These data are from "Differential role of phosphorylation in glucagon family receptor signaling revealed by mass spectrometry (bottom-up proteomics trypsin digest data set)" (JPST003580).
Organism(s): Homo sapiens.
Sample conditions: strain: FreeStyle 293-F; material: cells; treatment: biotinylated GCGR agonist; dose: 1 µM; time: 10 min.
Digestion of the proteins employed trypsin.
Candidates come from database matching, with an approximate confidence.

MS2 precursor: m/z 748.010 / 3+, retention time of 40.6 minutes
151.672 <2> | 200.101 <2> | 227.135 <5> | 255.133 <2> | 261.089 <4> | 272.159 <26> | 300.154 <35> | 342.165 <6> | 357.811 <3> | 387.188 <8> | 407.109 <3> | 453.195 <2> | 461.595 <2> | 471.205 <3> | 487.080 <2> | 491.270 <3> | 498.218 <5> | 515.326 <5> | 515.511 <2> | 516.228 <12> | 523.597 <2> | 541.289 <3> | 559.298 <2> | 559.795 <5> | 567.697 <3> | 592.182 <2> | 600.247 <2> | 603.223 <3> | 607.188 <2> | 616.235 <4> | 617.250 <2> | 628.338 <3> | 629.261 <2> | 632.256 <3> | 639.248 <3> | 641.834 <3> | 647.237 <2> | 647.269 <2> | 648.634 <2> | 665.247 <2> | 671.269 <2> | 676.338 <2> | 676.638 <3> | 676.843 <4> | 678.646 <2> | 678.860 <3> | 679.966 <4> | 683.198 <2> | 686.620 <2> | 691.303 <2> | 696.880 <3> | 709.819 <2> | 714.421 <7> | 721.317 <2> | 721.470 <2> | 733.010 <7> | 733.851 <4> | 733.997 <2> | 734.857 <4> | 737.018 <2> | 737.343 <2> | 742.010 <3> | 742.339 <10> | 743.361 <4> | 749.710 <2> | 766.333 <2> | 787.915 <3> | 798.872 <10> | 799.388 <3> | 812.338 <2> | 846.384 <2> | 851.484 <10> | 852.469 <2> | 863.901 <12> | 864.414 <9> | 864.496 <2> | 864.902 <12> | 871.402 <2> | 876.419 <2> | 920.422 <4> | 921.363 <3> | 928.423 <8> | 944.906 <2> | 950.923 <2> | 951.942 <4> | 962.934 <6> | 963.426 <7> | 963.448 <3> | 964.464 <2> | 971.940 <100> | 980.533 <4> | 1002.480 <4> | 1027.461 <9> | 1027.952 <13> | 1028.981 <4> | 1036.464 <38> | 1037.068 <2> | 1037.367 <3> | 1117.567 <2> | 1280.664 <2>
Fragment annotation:
QA internal 200.10
EM internal 261.09
a2 272.16
b2 300.15
b3 387.19
b4-H2O 498.22
y4 515.33
b4 516.23
y9++ 559.30
b5-H2O 629.26
b5 647.27
y11++ 676.34
y6 714.42
y12++ 733.85
precursor-H2O+++ 742.01
precursor-NH3+++ 742.34
y7 851.48
y14++ 863.90
b15++ 921.36
y15++ 928.42
y16-H2O++ 962.93
y16-NH3++ 963.43
y16++ 971.94
y8 980.53
y17-H2O++ 1027.46
y17-NH3++ 1027.95
y17++ 1036.46
y9 1117.57
y10 1280.66
Best candidate: (+57.02)-LESEMEDAYHEHQANLLR
ID confidence: 0.80
Other contenders: none